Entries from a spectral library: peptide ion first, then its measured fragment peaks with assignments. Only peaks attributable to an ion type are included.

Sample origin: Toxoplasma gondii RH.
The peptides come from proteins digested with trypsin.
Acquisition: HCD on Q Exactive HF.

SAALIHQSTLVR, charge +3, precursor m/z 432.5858
110.072   58 "H immonium"; 112.088   6 "R-NH3 immonium"; 131.082   100 "a2+"
157.134   22 "int(AL-CO)"; 158.093   9 "y1-NH3+"; 159.077   38 "b2+"
175.119   42 "y1+"; 185.129   18 "int(AL)"; 230.114   8 "b3+"
251.151   8 "int(IH)"; 266.126   7 "int(HQ)"; 420.738   44 "y7++"
477.286   7 "y8++"; 569.343   9 "y10++"; 575.353   24 "y5+"
703.411   39 "y6+"; 840.472   31 "y7+"; 953.558   6 "y8+"
Confidence: 0.99

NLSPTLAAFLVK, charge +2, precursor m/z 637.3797
120.081   49 "F immonium"; 129.102   31 "y1-H2O+"; 171.113   14 "int(PT-CO)"
199.108   20 "int(PT)"; 200.139   99 "a2+"; 211.107   30 "b2-NH3+"
228.135   100 "b2+"; 246.181   12 "y2+"; 315.165   19 "b3+"
383.228   18 "int(PTLA)"; 506.334   15 "y4+"; 577.374   15 "y5+"
601.333   14 "int(PTLAAF)"; 648.408   17 "y6+"; 761.496   14 "y7+"
862.539   19 "y8+"; 959.588   25 "y9+"; 1046.626   21 "y10+"
Confidence: 0.99

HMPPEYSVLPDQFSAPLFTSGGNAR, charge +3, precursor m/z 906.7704
211.144   18 "int(LP)"; 213.087   13 "int(PD)"; 269.107   12 "b2+"
324.154   9 "int(PPE)"; 341.145   30 "int(PDQ)"; 474.247   8 "y5+"
487.220   9 "int(PPEY)"; 510.263   10 "y10++"; 561.270   18 "y6+"
662.319   20 "y7+"; 673.320   11 "int(PPEYSV)"; 809.393   35 "y8+"
824.347   8 "b7-H2O+"; 922.478   13 "y9+"; 941.430   13 "b8+"
1019.525   100 "y10+"; 1054.506   37 "b9+"; 1090.561   16 "y11+"
1177.591   25 "y12+"; 1324.645   12 "y13+"
Confidence: 0.99

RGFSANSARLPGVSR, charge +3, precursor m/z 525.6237
120.081   44 "F immonium"; 158.093   22 "y1-NH3+"; 159.077   20 "int(SA)"
175.119   52 "y1+"; 258.150   22 "y5++"; 418.242   14 "y4+"
474.249   34 "b9++"; 515.296   67 "y5+"; 519.616   30 "prec-H2O+++"
519.948   100 "prec-NH3+++"; 607.825   36 "b12++"; 628.374   23 "y6+"
633.312   16 "b6+"; 657.353   19 "b13++"; 700.875   22 "b14++"
709.877   45 "y14++"; 791.384   13 "b8+"; 930.455   16 "b9-NH3+"
Confidence: 0.99